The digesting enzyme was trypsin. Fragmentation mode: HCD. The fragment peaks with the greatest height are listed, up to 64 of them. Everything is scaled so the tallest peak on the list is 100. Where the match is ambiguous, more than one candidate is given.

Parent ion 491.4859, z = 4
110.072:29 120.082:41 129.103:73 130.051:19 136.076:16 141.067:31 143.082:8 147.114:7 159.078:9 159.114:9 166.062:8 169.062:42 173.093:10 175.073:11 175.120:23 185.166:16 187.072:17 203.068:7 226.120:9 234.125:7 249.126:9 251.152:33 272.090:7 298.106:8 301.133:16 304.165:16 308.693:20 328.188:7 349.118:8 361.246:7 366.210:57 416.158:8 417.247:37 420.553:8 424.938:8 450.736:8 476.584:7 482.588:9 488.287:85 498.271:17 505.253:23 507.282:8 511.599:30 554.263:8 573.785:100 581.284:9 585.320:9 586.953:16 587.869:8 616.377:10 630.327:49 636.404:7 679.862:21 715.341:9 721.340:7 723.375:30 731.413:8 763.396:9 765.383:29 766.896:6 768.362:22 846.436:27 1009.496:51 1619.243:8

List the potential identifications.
{"EGEDSSVIHYDDKAIER": "99%"}

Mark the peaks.
imm. H = 110.07, imm. Y = 136.08, a2 = 159.08, b2-H2O = 169.06, internal-SS = 175.07, y1 = 175.12, b2 = 187.07, internal-DS = 203.07, internal-IH = 251.15, b3-H2O = 298.11, internal-HY = 301.13, y2 = 304.17, y5++ = 308.69, y6++ = 366.21, internal-HYD = 416.16, y3 = 417.25, y10+++ = 420.55, y12+++ = 482.59, y4 = 488.29, y8++ = 505.25, y13+++ = 511.60, y9++ = 573.79, y5 = 616.38, y10++ = 630.33, y11++ = 679.86, y12++ = 723.38, y6 = 731.41, y13++ = 766.90, y7 = 846.44, y8 = 1009.50

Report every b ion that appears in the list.
b2.